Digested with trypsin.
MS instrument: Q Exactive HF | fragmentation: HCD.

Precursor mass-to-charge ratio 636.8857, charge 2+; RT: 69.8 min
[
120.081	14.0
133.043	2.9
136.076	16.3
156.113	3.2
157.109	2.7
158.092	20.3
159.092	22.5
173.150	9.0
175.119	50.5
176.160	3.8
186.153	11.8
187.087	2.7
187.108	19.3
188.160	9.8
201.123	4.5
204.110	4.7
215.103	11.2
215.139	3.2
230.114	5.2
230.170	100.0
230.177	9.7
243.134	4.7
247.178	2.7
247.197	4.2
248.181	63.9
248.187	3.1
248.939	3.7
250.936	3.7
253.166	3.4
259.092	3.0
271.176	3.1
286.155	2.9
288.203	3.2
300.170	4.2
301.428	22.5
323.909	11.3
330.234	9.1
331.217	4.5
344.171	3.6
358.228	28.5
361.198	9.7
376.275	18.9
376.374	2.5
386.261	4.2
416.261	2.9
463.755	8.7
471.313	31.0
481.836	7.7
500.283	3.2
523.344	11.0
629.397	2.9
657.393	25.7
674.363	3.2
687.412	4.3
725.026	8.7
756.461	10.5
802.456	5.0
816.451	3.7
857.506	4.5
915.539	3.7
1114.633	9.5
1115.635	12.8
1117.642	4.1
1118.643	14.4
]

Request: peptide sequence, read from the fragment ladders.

With m/z 636.8857 and charge 2+, the precursor has a neutral mass of 1271.757 Da.

The y ladder begins at 19.018 (water plus a proton) and is read from the C-terminus:
y1 175.119: +156.101 = R
y2 288.203: +113.084 = L/I
y3 416.261: +128.058 = Q
y? 802.456: +386.195 = an unread stretch
y? 915.539: +113.083 = L/I
Whole peptide (MH+) minus the last y ion: 357.23 = Q with the terminal +229.16

b ions: N-terminus first, starting mass one proton (1.007):
b1 358.228: +357.221 = Q with the terminal +229.16
b2 471.313: +113.085 = L/I
b3 657.393: +186.080 = W
b4 756.461: +99.068 = V
b5 857.506: +101.045 = T
From the last b ion to the whole peptide (MH+ - H2O): 397.25 = an unread stretch

Matched peptide: [+229.1629]-QLWVTQLR. Calculated mass: 1271.755 Da. The mass differences alone cannot distinguish L from I.

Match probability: 0.99
What each peak is:
* 157.11 = y1-H2O
* 158.09 = y1-NH3
* 159.09 = Imm-W
* 175.12 = y1
* 230.17 = intact tag
* 271.18 = y2-NH3
* 288.20 = y2
* 330.23 = a1
* 358.23 = b1
* 416.26 = y3
* 471.31 = b2
* 500.28 = y4-NH3
* 629.40 = a3
* 657.39 = b3
* 756.46 = b4
* 802.46 = y6
* 857.51 = b5
* 915.54 = y7